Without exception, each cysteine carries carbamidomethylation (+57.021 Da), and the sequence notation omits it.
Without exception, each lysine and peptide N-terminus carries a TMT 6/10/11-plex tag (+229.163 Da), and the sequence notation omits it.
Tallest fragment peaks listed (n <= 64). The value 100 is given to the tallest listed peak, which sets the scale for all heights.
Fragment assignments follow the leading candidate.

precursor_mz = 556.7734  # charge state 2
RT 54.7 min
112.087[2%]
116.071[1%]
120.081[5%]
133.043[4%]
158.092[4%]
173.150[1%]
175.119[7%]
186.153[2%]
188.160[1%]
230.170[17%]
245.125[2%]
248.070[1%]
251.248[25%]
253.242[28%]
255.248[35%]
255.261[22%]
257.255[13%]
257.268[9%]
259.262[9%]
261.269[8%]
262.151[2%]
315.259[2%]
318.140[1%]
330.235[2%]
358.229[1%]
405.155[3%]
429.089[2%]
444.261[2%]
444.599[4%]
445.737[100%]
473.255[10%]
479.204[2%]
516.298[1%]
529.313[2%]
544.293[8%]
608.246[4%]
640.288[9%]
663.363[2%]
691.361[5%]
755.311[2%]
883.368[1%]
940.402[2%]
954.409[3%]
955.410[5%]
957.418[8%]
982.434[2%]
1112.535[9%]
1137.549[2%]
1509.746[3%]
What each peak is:
- y1, 175.119
- y2, 262.151
- y5, 640.288
- y6, 755.311
- b1, 358.229
- b2, 473.255
- b3, 544.293
- b4, 691.361
- y1-17, 158.092
- y2-17, 245.125
- y3-17, 405.155
- a1, 330.235
- a3, 516.298
- a4, 663.363
- p, 1112.535
- immonium R-17, 112.087
- immonium F, 120.081
- immonium C(cam), 133.043
- intact tag, 230.170
Candidates, best first: {"QDAFCSR": "very strong, 99%"}
Chemical formula: C43[13C]4H74N13[15N]O15S
Precursor mass error: +3.5 ppm
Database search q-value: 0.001
Measured neutral mass: 1111.532 Da
Stretches of unproven order: none

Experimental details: In terms of species, the sample is from Cyprinodon variegatus. The peptides come from proteins digested with trypsin. Data were collected on LTQ Orbitrap Elite.